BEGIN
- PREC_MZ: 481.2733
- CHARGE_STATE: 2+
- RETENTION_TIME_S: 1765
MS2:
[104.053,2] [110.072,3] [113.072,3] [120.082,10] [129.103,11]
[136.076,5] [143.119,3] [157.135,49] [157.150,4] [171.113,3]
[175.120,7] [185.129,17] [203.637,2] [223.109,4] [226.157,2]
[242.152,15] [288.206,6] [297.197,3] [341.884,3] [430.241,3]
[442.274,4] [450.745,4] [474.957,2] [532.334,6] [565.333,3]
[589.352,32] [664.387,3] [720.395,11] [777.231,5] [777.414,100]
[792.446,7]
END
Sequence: ALGMGMLIR
Match probability: 99%
Modified residues: none
Elemental formula: C41H76N12O10S2
Mass error: +7.4 ppm
Intensity explained: 76%
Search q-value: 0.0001
From protein: Stage III sporulation protein AA (DEACI_2492, A0A8S0X621)
Location: 248-256
Taxon: Acididesulfobacillus acetoxydans
Precursor neutral mass: 960.532 Da
Peak assignments: immonium M = 104.05, internal-LG-CO = 143.12, a2 = 157.14, internal-LG = 171.11, y1 = 175.12, b2 = 185.13, b3 = 242.15, y2 = 288.21, y4 = 532.33, y5 = 589.35, y6 = 720.40, y7 = 777.41

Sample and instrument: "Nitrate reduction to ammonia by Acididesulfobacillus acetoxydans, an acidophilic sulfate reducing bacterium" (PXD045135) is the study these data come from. Source organism: Acididesulfobacillus acetoxydans. The sample: strain: DSM 29876; material: cells; medium: anoxic basal medium with glycerol and yeast extract; time: mid-exponential phase; treatment: sulfate as electron acceptor (20 mM sulfate). Enzyme: trypsin. Acquired on Orbitrap Exploris 480 with HCD.